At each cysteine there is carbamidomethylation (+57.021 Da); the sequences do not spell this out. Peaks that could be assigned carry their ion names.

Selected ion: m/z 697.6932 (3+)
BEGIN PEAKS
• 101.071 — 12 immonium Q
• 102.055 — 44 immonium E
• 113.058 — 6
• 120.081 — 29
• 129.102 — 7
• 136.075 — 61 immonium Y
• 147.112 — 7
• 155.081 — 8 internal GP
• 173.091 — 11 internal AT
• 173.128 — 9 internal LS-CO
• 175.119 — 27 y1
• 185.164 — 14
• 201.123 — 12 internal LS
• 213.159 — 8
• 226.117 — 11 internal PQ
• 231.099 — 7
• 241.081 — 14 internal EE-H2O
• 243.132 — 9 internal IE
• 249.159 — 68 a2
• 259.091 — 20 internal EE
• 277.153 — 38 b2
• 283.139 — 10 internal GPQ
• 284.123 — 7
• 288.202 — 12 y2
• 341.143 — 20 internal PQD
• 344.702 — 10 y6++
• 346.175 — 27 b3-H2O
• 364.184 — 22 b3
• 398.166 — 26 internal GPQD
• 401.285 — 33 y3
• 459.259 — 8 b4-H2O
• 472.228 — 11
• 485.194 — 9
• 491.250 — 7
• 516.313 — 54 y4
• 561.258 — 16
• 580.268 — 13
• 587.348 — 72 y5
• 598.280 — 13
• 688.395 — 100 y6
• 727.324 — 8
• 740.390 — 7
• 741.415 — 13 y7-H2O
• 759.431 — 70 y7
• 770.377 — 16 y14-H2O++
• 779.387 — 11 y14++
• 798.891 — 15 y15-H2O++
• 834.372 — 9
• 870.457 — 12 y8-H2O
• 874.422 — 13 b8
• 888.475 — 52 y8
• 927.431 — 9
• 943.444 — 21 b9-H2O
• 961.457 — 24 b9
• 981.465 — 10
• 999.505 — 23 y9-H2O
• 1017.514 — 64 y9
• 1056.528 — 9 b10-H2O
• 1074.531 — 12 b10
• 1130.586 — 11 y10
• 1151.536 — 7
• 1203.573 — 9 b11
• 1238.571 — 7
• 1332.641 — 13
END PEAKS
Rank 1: YLSLGPQDSIEEATADLLR (0.99)
Modified residues: none; Chemical formula: C91H147N23O33; Monoisotopic mass: 2090.0532 Da; Mass error: +2.2 ppm; Cleavages seen: 14 of 18; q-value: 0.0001; Observed mass: 2090.058 Da; Stretches of unproven order: Y1-L2, L4-G5, P6-D8

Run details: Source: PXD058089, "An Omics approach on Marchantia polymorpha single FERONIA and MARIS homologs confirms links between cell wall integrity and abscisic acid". This sample is of Marchantia polymorpha origin. Recorded for this sample: run type: fraction series; material: thallus with rhizoids; pooled conditions: Tak-1, Tak-2, Mpfer-1, Mpmri-1; extract: strong cation exchange fractionation; fraction: SCX fraction 6. Proteolysis: trypsin. Recorded with HCD fragmentation (instrument: Q Exactive Plus).